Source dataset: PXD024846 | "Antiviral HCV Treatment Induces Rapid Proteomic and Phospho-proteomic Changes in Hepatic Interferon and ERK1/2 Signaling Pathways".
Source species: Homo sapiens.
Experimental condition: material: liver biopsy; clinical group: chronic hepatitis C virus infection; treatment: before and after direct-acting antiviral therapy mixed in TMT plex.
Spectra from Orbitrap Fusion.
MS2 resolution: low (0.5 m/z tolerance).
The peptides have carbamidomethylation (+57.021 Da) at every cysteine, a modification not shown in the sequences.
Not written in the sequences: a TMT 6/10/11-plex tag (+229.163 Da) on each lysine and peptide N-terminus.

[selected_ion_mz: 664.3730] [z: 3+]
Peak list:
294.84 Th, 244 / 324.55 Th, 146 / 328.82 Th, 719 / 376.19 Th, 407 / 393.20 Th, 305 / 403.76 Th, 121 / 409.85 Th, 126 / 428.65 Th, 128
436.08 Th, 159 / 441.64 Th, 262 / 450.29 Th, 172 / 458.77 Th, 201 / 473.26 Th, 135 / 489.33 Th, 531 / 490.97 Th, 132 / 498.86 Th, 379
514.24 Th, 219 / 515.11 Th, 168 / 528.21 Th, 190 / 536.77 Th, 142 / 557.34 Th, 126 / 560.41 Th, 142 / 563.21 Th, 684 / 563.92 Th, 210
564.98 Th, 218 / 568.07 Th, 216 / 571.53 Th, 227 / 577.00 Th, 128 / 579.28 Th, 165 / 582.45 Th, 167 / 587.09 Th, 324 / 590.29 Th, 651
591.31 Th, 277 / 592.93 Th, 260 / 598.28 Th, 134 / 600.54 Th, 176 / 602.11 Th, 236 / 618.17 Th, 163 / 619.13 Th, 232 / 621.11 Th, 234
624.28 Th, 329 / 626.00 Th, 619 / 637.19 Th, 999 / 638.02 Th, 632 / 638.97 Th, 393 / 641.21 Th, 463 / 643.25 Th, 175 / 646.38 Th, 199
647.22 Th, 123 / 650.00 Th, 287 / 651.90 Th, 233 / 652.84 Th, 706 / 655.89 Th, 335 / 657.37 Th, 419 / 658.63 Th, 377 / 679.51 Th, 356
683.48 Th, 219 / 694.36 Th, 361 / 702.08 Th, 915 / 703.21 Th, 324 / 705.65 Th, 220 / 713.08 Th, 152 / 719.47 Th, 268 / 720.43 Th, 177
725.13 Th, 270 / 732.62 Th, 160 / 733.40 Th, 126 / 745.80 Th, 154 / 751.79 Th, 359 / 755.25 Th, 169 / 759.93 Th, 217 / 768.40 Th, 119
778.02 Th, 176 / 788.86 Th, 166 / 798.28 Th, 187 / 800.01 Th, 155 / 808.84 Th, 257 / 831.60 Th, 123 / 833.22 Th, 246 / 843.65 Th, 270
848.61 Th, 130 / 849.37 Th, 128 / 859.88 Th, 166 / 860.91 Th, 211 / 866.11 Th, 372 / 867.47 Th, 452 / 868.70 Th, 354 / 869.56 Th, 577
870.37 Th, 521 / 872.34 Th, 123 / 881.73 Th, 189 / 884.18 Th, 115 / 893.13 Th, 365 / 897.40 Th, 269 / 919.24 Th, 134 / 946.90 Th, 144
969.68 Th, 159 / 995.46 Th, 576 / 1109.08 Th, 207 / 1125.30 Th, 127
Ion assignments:
* 376.19 = y1 +K
* 489.33 = y2 +L
* 590.29 = y3 +T
* 719.47 = y4 +E
* 995.46 = y6 +EF
* 563.21 = b5^2
* 637.19 = b6^2 +F
* 751.79 = b8^2 +ET
* 328.82 = b2-H3PO4^2
* 393.20 = b3-H3PO4^2
* 514.24 = b5-H3PO4^2
* 658.63 = precursor-H2O^3
* 591.31 = y3 iso1
Candidates:
  KS[Phospho]ELEFETLK - 99%
PTMs: phosphorylation on S2
Formula: C79[13C]12H151N15[15N]3O28P
Calculated monoisotopic mass: 1990.0996 Da
Error: -1.2 ppm
Protein: WD repeat-containing protein 44 (WDR44, Q5JSH3)
Species: Homo sapiens